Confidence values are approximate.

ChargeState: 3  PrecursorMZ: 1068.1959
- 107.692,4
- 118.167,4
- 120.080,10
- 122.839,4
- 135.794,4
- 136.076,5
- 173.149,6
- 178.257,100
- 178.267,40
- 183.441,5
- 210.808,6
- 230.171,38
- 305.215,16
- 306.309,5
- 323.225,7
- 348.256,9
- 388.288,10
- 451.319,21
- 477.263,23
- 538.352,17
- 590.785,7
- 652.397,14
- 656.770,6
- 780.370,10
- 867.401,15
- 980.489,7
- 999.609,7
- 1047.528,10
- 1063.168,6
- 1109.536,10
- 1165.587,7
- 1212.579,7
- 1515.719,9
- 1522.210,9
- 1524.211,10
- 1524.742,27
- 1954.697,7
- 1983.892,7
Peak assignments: y1 (451.319) | y2 (538.352) | y3 (652.397) | y14(2+) (1047.528) | b2 (477.263) | b5 (780.370) | b6 (867.401) | b7 (980.489) | b8 (1109.536) | immonium F (120.080) | immonium Y (136.076) | whole tag (305.215)
ID: [+304.2071]-GN[+0.9840]SSESIEAIREYEEEFFQNSK[+304.2071], 0.90
Mods: a TMTpro tag on the N-terminus, deamidation on N2 and a TMTpro tag on K22
Calculated monoisotopic mass: 3201.5599 Da
Mass error: +1.9 ppm
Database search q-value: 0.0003
Source protein: Dynamin-like GTPase OPA1, mitochondrial (Opa1, P58281)
Species: Mus musculus

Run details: The sample originates from Mus musculus. Digest: trypsin. Note that the data were acquired on Orbitrap Fusion Lumos with HCD fragmentation.